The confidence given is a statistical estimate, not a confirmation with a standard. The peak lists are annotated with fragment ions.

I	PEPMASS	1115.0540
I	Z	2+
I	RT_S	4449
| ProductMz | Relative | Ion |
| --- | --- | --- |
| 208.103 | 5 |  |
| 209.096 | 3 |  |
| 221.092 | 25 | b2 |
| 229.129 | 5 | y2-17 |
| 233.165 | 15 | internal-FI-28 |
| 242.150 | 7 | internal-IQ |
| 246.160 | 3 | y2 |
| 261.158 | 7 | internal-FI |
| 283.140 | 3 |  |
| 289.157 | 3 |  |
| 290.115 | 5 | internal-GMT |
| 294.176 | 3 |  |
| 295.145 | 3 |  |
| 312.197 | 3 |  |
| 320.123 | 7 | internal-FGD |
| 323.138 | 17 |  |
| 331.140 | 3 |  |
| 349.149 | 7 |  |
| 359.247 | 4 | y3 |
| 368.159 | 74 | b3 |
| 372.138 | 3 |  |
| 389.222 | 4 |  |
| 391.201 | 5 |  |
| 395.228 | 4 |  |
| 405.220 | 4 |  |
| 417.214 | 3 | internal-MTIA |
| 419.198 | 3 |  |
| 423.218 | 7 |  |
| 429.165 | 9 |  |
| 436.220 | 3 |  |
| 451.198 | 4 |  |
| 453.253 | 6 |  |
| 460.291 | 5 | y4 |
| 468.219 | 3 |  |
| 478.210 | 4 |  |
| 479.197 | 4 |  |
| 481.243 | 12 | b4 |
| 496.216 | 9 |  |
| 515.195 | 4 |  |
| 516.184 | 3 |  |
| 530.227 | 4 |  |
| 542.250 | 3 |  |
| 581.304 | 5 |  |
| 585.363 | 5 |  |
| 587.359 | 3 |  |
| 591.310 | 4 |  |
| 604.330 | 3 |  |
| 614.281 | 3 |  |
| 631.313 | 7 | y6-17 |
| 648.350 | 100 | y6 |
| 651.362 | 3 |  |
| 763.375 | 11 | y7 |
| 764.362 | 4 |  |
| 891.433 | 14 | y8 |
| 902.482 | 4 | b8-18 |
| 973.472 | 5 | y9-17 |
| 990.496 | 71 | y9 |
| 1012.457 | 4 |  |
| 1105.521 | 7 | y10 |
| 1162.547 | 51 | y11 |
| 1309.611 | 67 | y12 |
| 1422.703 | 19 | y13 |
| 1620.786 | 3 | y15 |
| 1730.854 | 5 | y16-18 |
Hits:
1. GYFIQPTIFGDVQDGMTIAR (prob. 99%)
Modified residues: none; Bonds covered: 15 of 19; Order not fixed by the main ion series: G1-Y2, P6-T7, G15-M16, A19-R20

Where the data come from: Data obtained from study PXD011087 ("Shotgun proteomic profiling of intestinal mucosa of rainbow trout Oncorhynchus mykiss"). The analysed material came from Oncorhynchus mykiss. Conditions of this sample: material: posterior intestinal mucosa; treatment: Yersinia ruckeri biotype 2 (A7959-11) bath exposure; time: 3 days post exposure; extract: FASP tryptic digest. Proteins were digested with trypsin. The instrument used was TripleTOF 5600.